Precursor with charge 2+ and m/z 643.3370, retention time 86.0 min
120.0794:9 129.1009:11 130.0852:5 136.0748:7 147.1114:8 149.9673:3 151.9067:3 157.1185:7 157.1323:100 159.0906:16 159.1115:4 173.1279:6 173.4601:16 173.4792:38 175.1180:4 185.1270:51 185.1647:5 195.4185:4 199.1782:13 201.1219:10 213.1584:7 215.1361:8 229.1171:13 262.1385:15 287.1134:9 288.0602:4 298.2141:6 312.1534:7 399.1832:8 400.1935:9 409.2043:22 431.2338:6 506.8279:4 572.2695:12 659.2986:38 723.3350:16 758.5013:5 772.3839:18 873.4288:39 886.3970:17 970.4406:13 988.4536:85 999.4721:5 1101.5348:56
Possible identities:
1. ALIDTLSYFDK (0.99)
Theoretical neutral mass: 1284.6602 Da
Error: -0.6 ppm
Matched intensity: 72%
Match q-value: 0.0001
Residues the ladder does not order: A1-L2
Assigned peaks:
mz,ion
120.0794,immonium F
129.1009,y1-H2O
130.0852,y1-NH3
136.0748,immonium Y
147.1114,y1
157.1323,a2
173.1279,int LS-CO
185.1270,b2
201.1219,int LS
215.1361,int TL
229.1171,int ID
262.1385,y2
298.2141,b3
409.2043,y3
572.2695,y4
659.2986,y5
772.3839,y6
873.4288,y7
970.4406,y8-H2O
988.4536,y8
1101.5348,y9

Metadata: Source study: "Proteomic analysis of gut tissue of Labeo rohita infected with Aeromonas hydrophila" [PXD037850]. Organism of origin: Labeo rohita. Proteomic comparison of intestine tissue of Labeo rohita (rohu) infected with Aeromonas hydrophila versus PBS-injected controls, sampled 48 hours after challenge. Label-free discovery proteomics on four pooled samples per group, with targeted SRM validation. Digestion was done with trypsin. The instrument in this experiment was Orbitrap Fusion; ions were fragmented by HCD.